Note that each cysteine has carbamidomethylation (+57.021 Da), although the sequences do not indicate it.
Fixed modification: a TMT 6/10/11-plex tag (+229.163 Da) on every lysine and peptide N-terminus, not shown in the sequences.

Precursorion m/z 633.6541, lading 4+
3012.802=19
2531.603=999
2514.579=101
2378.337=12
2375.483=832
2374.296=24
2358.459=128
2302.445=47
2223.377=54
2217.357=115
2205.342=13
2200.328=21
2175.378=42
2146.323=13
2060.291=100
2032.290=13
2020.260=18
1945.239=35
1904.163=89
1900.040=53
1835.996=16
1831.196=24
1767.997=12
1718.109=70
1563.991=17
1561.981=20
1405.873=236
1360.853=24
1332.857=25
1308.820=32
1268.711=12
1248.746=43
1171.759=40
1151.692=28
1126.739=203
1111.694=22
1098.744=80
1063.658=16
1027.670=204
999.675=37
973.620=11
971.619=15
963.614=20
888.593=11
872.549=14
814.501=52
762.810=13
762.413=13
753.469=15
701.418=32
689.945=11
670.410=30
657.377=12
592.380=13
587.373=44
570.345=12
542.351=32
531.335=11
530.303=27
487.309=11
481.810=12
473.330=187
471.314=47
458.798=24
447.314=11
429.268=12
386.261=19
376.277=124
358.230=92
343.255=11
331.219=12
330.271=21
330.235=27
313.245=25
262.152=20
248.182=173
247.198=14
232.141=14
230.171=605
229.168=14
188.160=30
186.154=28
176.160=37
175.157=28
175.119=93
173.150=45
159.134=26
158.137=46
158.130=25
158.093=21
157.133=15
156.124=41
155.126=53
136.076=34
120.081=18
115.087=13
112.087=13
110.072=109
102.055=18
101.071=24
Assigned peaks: 101.071 imm(Q), 110.072 imm(H), 230.171 intact tag, 330.235 a1, 358.230 b1, 376.277 y1, 471.314 b2, 473.330 y2, 542.351 b3, 570.345 y3-NH3, 587.373 y3, 592.380 PHK internal, 670.410 b4, 701.418 y4, 814.501 y5, 999.675 a5, 1027.670 b5, 1098.744 a6, 1126.739 b6, 1171.759 y6, 1308.820 y7, 1332.857 a8, 1360.853 b8, 1405.873 y8, 1718.109 b9, 1831.196 b10, 1945.239 b11, 2531.603 parent
Best hit: QLAQKVPHKLNNPK (0.99)
PTMs: only the fixed ones
Chemical formula: C104[13C]16H203N27[15N]4O27
Theoretical neutral mass: 2530.5883 Da
Precursor error: -0.4 ppm
Order not fixed by the main ion series: none

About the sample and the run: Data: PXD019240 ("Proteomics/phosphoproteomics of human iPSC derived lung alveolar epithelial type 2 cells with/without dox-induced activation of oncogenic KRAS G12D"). Sample source (organism): Homo sapiens. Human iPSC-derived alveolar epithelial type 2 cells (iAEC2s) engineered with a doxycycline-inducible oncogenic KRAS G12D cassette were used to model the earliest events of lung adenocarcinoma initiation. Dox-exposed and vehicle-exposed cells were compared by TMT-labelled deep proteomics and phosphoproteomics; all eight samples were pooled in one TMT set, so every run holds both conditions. Tryptic digestion, TMT 10-plex labelling of eight samples, pooling, basic reversed-phase HPLC into 12 fractions; each fraction analysed directly for proteome and after phosphopeptide enrichment; HCD on Q Exactive HF-X; MaxQuant/Andromeda peak lists. Experimental condition: strain: iPSC line with NKX2-1 GFP and SFTPC tdTomato reporters; material: iPSC-derived alveolar epithelial type 2 cells; genotype: doxycycline-inducible KRAS G12D in AAVS1; extract: whole proteome; tmt mix: doxycycline vs vehicle. Protease for the digest: trypsin. The mass spectrometer was Q Exactive HF-X. Peaks come from MaxQuant's processed lists, in which most multiply charged fragments are given as 1+.